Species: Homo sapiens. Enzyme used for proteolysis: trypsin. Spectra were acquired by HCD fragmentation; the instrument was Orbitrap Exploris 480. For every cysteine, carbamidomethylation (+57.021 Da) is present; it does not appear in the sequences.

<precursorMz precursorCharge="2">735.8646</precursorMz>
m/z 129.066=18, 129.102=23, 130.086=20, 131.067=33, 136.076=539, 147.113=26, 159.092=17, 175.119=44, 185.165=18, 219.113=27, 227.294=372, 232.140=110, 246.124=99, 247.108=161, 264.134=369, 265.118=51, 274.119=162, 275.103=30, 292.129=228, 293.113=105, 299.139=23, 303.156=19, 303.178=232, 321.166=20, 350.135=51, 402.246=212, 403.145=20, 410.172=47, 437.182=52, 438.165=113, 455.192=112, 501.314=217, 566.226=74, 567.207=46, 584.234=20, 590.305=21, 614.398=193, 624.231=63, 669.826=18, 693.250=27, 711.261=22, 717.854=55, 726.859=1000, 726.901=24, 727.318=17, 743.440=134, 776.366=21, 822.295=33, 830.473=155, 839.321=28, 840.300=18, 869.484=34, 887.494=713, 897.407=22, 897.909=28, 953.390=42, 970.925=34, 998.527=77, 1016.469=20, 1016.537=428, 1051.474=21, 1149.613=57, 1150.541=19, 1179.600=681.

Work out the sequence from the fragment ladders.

From precursor m/z 735.8646 and charge 2+, the neutral mass comes to 1469.715 Da.

Reading from the C-terminal end, the y series starts at water plus a proton (19.018):
y1 175.119: +156.101 = R
y2 232.140: +57.021 = G
y3 303.178: +71.038 = A
y4 402.246: +99.068 = V
y5 501.314: +99.068 = V
y6 614.398: +113.084 = L/I
y7 743.440: +129.042 = E
y8 830.473: +87.033 = S
y9 887.494: +57.021 = G
y10 1016.537: +129.043 = E
y11 1179.600: +163.063 = Y
Last y ion to whole peptide (MH+): 291.12 = a gap (could be Q + Y, in either order)

b ladder as read from the N-terminus, with a proton (1.007) as the base:
b2 292.129: +291.122 = a gap (could be Q + Y, in either order)
b3 455.192: +163.063 = Y
b4 584.234: +129.042 = E

Partial sequence: [291.122]YEGSELVVAGR. Each L may be isoleucine.

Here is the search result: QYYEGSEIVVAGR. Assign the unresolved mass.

The gap of 291.122 is QY, calculated 291.122.
The peptide's calculated mass is 1469.715 Da.

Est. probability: 0.99
Fragment matches: int AG 129.066, imm Y 136.076, y1 175.119, y2 232.140, a2 264.134, int YE-CO 265.118, b2-H2O 274.119, b2-NH3 275.103, b2 292.129, int YE 293.113, y3 303.178, int YEG 350.135, y4 402.246, int EGSE 403.145, b3-H2O 437.182, b3-NH3 438.165, b3 455.192, y5 501.314, b4-H2O 566.226, b4-NH3 567.207, b4 584.234, y11(2+) 590.305, y6 614.398, b5-NH3 624.231, b6-NH3 711.261, p-H2O(2+) 726.859, y7 743.440, y8 830.473, b7-H2O 839.321, b7-NH3 840.300, y9-H2O 869.484, y9 887.494, b8-NH3 953.390, y10-H2O 998.527, y10 1016.537, b9-H2O 1051.474, b10-H2O 1150.541, y11 1179.600